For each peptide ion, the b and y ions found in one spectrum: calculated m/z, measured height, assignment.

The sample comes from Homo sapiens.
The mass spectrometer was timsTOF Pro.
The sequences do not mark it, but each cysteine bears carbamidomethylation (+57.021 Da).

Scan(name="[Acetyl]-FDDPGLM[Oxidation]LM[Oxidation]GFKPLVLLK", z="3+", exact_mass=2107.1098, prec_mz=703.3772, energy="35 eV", data=[(305.113, 666, "b_2"), (373.281, 609, "y_3"), (420.140, 999, "b_3"), (472.349, 689, "y_4"), (574.214, 562, "b_5"), (682.486, 287, "y_6"), (711.417, 769, "y_12^2"), (767.959, 735, "y_13^2"), (796.469, 861, "y_14^2"), (810.581, 735, "y_7"), (844.996, 643, "y_15^2"), (902.509, 655, "y_16^2"), (947.418, 539, "b_8"), (960.023, 299, "y_17^2"), (1014.671, 436, "y_9")])

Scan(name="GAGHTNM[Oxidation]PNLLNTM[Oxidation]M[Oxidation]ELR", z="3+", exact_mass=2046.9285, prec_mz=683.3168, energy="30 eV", data=[(406.686, 999, "y_6^2"), (448.688, 685, "b_9^2"), (505.230, 707, "b_10^2"), (685.272, 427, "b_7"), (711.316, 112, "y_5"), (896.368, 270, "b_9"), (926.407, 460, "y_7"), (931.932, 696, "y_15^2"), (1009.452, 123, "b_10"), (1039.491, 135, "y_8")])

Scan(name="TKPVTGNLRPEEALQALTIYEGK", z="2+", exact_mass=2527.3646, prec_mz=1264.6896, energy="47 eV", data=[(333.177, 575, "y_3"), (496.240, 166, "y_4"), (527.319, 848, "b_5"), (823.456, 348, "y_7"), (967.568, 999, "b_9")])

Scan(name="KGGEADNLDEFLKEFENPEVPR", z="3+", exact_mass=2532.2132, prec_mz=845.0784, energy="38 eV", data=[(272.172, 999, "y_2"), (371.240, 739, "y_3"), (372.188, 401, "b_4"), (393.193, 373, "b_8^2"), (443.225, 338, "b_5"), (494.248, 485, "y_8^2"), (500.283, 500, "y_4"), (515.228, 345, "b_10^2"), (558.252, 394, "b_6"), (588.762, 415, "b_11^2"), (597.336, 788, "y_5"), (622.817, 781, "y_10^2"), (645.304, 443, "b_12^2"), (672.295, 302, "b_7"), (679.359, 668, "y_11^2"), (711.378, 619, "y_6"), (773.873, 366, "b_14^2"), (785.379, 176, "b_8"), (817.415, 506, "y_13^2"), (840.421, 711, "y_7"), (847.407, 542, "b_15^2"), (900.406, 366, "b_9"), (911.928, 380, "b_16^2"), (931.470, 310, "y_15^2"), (968.950, 471, "b_17^2"), (987.489, 753, "y_8"), (988.492, 401, "y_16^2"), (1029.448, 584, "b_10"), (1046.005, 281, "y_17^2"), (1081.524, 359, "y_18^2"), (1081.997, 767, "b_19^2"), (1116.532, 528, "y_9"), (1131.532, 253, "b_20^2"), (1146.045, 457, "y_19^2"), (1174.556, 197, "y_20^2"), (1176.517, 281, "b_11"), (1203.066, 289, "y_21^2"), (1244.627, 253, "y_10"), (1289.601, 190, "b_12"), (1417.696, 387, "b_13"), (1504.779, 373, "y_12"), (1633.822, 148, "y_13")])

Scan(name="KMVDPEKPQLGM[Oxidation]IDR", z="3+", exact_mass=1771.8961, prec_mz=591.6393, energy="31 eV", data=[(260.143, 353, "b_2"), (359.211, 269, "b_3"), (403.230, 259, "y_3"), (463.244, 363, "b_8^2"), (473.245, 207, "y_8^2"), (474.238, 735, "b_4"), (537.292, 400, "y_9^2"), (550.265, 311, "y_4"), (583.816, 320, "b_10^2"), (607.287, 471, "y_5"), (650.340, 735, "y_11^2"), (700.333, 415, "b_6"), (707.853, 382, "y_12^2"), (720.371, 589, "y_6"), (757.388, 217, "y_13^2"), (799.899, 236, "b_14^2"), (822.908, 726, "y_14^2"), (828.428, 132, "b_7"), (848.429, 212, "y_7"), (925.481, 108, "b_8"), (945.482, 999, "y_8"), (1073.577, 122, "y_9"), (1223.645, 57, "b_11"), (1299.673, 137, "y_11")])

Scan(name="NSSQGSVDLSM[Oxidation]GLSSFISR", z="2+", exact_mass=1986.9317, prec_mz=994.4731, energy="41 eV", data=[(202.082, 601, "b_2"), (262.151, 805, "y_2"), (375.235, 734, "y_3"), (417.173, 622, "b_4"), (474.194, 999, "b_5"), (522.303, 979, "y_4"), (561.226, 500, "b_6"), (609.336, 907, "y_5"), (660.295, 214, "b_7"), (696.367, 418, "y_6"), (775.322, 408, "b_8"), (809.452, 632, "y_7"), (866.473, 632, "y_8"), (888.406, 245, "b_9"), (975.438, 805, "b_10"), (1013.508, 428, "y_9"), (1100.541, 112, "y_10"), (1122.473, 296, "b_11"), (1213.625, 408, "y_11"), (1292.579, 214, "b_13"), (1328.651, 112, "y_12"), (1514.752, 734, "y_14")])

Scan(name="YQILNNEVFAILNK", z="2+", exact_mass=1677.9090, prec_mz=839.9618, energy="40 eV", data=[(261.156, 160, "y_2"), (292.129, 999, "b_2"), (374.240, 359, "y_3"), (405.213, 367, "b_3"), (487.324, 136, "y_4"), (518.297, 110, "b_4"), (558.361, 215, "y_5"), (632.340, 173, "b_5"), (705.429, 209, "y_6"), (804.498, 108, "y_7"), (875.426, 49, "b_7"), (933.540, 118, "y_8"), (974.494, 65, "b_8"), (1047.583, 191, "y_9"), (1161.626, 128, "y_10"), (1192.600, 85, "b_10"), (1274.710, 110, "y_11"), (1387.794, 191, "y_12")])

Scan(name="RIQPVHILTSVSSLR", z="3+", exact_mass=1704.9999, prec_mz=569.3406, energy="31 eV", data=[(270.192, 137, "b_2"), (281.171, 236, "y_5^2"), (288.203, 128, "y_2"), (297.690, 195, "b_5^2"), (366.219, 570, "b_6^2"), (375.235, 90, "y_3"), (398.251, 198, "b_3"), (422.761, 90, "b_7^2"), (462.267, 177, "y_4"), (479.303, 88, "b_8^2"), (495.304, 42, "b_4"), (529.827, 275, "b_9^2"), (561.336, 189, "y_5"), (573.343, 183, "b_10^2"), (594.372, 999, "b_5"), (622.877, 57, "b_11^2"), (648.367, 387, "y_6"), (731.431, 425, "b_6"), (749.415, 477, "y_7"), (766.451, 46, "b_14^2"), (844.515, 72, "b_7"), (862.499, 505, "y_8"), (957.599, 29, "b_8"), (975.583, 215, "y_9"), (1112.642, 55, "y_10"), (1211.711, 19, "y_11")])

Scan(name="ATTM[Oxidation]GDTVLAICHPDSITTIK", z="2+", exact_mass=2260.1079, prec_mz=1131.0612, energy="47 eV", data=[(462.292, 616, "y_4"), (593.224, 999, "b_6"), (662.408, 643, "y_6"), (777.435, 329, "y_7"), (793.340, 356, "b_8"), (874.488, 438, "y_8"), (906.424, 698, "b_9"), (977.461, 753, "b_10"), (1011.547, 178, "y_9"), (1090.545, 917, "b_11")])

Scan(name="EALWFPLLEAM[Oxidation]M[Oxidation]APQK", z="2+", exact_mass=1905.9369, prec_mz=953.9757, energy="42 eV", data=[(314.171, 717, "b_3"), (372.224, 845, "y_3"), (443.261, 265, "y_4"), (500.250, 572, "b_4"), (590.297, 367, "y_5"), (647.319, 999, "b_5"), (737.332, 418, "y_6"), (744.372, 273, "b_6"), (808.369, 401, "y_7"), (857.456, 94, "b_7"), (937.412, 768, "y_8"), (970.540, 461, "b_8"), (1050.496, 452, "y_9"), (1099.582, 239, "b_9"), (1163.580, 94, "y_10"), (1260.633, 265, "y_11"), (1317.655, 333, "b_11"), (1407.701, 94, "y_12")])